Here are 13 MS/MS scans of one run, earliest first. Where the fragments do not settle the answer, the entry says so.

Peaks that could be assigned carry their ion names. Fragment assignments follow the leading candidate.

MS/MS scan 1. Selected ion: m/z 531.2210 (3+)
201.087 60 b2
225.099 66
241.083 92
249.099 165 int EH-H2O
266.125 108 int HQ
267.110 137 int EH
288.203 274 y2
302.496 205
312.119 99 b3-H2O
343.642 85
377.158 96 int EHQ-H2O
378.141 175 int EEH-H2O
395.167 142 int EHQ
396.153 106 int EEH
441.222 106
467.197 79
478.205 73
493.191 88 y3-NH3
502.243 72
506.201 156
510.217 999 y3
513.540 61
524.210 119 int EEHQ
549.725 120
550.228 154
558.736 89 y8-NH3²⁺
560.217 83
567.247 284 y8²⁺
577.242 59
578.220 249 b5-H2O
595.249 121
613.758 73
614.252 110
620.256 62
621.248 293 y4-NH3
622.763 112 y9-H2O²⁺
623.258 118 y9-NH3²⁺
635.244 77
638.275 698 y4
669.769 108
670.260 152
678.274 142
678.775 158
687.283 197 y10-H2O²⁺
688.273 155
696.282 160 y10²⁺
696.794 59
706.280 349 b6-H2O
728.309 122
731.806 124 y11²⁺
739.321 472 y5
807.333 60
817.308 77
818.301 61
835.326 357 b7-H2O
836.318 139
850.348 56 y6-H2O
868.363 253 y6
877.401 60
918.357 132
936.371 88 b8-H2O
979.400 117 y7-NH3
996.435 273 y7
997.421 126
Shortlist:
- EAEEHQETQC[+119.0041]LR | 90%

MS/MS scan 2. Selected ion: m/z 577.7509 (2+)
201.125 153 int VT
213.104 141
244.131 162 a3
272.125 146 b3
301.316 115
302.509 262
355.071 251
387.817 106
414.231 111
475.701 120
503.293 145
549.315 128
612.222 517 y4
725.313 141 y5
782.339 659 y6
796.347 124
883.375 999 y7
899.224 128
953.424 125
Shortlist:
- DGVTGITC[+119.0041]NR | 35%
- none of these | 65%

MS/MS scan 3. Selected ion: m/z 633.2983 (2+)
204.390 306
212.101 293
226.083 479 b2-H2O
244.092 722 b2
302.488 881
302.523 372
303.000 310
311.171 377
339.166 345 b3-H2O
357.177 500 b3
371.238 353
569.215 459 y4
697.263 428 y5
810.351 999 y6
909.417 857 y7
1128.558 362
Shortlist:
- ENIVIQC[+119.0041]EAK | 85%
- none of these | 15%

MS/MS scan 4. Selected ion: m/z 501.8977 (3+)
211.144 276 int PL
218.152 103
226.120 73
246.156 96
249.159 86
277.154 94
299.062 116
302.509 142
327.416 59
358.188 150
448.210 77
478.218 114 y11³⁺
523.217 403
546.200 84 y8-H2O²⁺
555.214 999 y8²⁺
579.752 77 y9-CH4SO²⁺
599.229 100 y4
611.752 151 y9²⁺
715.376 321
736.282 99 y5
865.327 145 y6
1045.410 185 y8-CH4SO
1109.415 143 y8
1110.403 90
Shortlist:
- APLIPM[+15.9949]EHC[+119.0041]TTR | 20%
- APLIP[+15.9949]MEHC[+119.0041]TTR | 20%
- none of these | 60%
Localization is not certain.

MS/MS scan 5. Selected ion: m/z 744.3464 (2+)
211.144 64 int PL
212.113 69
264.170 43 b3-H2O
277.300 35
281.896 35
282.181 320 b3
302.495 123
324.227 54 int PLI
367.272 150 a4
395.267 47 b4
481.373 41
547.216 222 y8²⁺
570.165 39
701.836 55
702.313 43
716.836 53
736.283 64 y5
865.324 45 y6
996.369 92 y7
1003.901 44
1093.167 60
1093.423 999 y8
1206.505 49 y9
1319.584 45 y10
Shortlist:
- APLIPMEHC[+119.0041]TTR | 85%
- none of these | 15%

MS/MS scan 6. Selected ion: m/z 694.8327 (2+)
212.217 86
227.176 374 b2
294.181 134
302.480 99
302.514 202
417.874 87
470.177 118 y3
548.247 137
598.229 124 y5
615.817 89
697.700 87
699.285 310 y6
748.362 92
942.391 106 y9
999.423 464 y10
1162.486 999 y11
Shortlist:
- IIYGGSVTGATC[+119.0041]K | 85%
- none of these | 15%

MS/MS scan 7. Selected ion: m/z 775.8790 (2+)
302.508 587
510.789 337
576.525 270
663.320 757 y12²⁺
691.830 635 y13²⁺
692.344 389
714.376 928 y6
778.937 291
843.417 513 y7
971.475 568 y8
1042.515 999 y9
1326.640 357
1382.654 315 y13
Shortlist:
- PAGPGEAQEPEELAR | 90%

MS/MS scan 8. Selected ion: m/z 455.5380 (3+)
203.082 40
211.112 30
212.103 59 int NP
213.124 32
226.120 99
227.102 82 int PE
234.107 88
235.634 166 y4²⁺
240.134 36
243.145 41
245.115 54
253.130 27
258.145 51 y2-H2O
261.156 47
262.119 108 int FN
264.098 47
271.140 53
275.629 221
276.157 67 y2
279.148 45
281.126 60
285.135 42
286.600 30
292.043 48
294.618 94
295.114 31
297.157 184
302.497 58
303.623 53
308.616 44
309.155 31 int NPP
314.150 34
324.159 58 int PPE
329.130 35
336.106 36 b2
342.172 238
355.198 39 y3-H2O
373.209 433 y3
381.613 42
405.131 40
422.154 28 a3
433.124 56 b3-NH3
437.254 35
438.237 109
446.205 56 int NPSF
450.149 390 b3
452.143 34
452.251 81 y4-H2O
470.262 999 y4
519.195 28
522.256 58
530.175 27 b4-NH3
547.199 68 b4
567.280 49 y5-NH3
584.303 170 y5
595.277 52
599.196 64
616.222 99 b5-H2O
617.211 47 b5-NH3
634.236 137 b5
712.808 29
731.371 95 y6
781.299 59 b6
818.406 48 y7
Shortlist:
- C[+119.0041]LNPSFNPPEK | 85%
- none of these | 15%

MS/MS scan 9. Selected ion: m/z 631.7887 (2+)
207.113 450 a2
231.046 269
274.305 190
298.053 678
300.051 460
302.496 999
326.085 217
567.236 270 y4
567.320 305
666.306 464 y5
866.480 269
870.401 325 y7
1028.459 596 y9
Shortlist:
- AYGTGFVGC[+119.0041]LR | 35%
- none of these | 65%

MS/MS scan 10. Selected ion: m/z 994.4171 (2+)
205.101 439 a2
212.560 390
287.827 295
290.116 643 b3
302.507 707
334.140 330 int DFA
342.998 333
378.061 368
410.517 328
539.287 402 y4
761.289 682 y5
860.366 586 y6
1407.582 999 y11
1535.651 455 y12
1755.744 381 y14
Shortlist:
- TMGYQDFADVVC[+119.0041]YTQK | 40%
- none of these | 60%

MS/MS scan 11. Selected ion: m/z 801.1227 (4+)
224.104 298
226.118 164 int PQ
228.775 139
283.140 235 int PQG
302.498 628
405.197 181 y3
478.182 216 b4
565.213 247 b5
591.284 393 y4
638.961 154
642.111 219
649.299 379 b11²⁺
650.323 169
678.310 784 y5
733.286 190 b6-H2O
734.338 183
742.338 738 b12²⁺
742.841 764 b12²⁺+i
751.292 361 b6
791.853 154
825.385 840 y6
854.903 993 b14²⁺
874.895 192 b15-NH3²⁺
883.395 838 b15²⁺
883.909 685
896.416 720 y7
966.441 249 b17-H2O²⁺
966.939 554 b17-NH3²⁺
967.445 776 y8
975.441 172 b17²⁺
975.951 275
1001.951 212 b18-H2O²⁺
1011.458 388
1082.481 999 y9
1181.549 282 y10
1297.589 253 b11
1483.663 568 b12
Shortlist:
- D[-18.0106]GWHSWPIAHQWPQGPSAVDAAFSWEEK | 75%
- DGWHS[-18.0106]WPIAHQWPQGPSAVDAAFSWEEK | 5%
- none of these | 20%
Localization is not certain.

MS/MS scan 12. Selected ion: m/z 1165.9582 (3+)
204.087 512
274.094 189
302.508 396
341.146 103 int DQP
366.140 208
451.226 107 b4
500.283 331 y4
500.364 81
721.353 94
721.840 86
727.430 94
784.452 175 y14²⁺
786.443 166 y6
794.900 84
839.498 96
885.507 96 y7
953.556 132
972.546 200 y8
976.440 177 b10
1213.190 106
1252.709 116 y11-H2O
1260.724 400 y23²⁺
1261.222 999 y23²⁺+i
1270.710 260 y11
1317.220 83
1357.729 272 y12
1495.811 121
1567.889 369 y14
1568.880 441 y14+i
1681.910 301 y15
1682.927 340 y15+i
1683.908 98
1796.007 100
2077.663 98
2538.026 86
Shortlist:
- YSVTGPGADQPPTGIFIINPISGQLSVTK[+57.0215]PLDR | 40%
- none of these | 60%

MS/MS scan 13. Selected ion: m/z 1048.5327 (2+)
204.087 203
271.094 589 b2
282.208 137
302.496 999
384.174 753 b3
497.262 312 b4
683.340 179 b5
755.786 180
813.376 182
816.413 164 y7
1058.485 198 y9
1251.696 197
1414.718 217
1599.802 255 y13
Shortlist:
- [+26.0157]-EDLIWELLNQAQEHFGK | 40%
- none of these | 60%

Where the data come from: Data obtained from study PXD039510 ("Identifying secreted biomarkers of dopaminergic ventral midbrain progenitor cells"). The biological material was derived from Homo sapiens. Sample details: method: label-free LC-MS/MS, Q Exactive HF-X. The enzyme used for digestion was trypsin. The spectra were recorded with HCD fragmentation.